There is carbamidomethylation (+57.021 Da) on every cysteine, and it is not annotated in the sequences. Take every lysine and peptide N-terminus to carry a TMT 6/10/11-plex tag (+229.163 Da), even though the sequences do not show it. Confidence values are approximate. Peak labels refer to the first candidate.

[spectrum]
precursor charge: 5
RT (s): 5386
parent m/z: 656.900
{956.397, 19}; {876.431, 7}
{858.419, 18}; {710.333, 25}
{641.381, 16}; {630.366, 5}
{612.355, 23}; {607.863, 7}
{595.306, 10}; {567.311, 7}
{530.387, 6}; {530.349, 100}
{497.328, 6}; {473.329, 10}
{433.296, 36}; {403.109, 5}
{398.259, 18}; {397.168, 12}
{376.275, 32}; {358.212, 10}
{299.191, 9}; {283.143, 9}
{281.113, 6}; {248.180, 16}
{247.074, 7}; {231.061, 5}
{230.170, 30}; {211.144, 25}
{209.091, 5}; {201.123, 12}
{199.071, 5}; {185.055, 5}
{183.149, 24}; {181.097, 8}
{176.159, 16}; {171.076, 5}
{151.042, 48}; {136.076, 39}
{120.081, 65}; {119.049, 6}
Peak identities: {"530.35": "y3", "120.08": "imm. F", "136.08": "imm. Y", "433.30": "y2", "376.28": "y1", "230.17": "intact tag", "710.33": "b4", "211.14": "int PL", "183.15": "int PL-CO", "612.36": "b4-H3PO4", "956.40": "b6", "858.42": "b6-H3PO4", "398.26": "b2-H3PO4", "641.38": "y4-NH3", "397.17": "b1", "358.21": "int PLF", "595.31": "b3", "247.07": "int DM", "567.31": "a3", "497.33": "b3-H3PO4", "231.06": "int DD", "403.11": "int DDGD"}
Call: S(ph)VVDMDLDDTDDGDDNAPLFYQPGK
Assignment confidence: 0.90
Matched intensity: 74%
Backbone bonds with an ion: 7 of 24
From protein: E3 ubiquitin-protein ligase UBR5 (UBR5, O95071)
Observed mass: 3279.464 Da

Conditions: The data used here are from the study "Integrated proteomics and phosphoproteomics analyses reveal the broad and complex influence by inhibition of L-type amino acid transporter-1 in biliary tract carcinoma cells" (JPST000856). Taxonomy: Homo sapiens. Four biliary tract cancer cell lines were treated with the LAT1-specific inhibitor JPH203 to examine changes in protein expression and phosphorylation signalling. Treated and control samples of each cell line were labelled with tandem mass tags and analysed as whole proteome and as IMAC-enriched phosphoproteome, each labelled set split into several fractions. The sample: strain: KKU-100; material: biliary tract cancer cells; extract: IMAC phosphopeptide enrichment. Proteolysis was carried out with trypsin. The mass spectrometer used for acquisition was Q Exactive.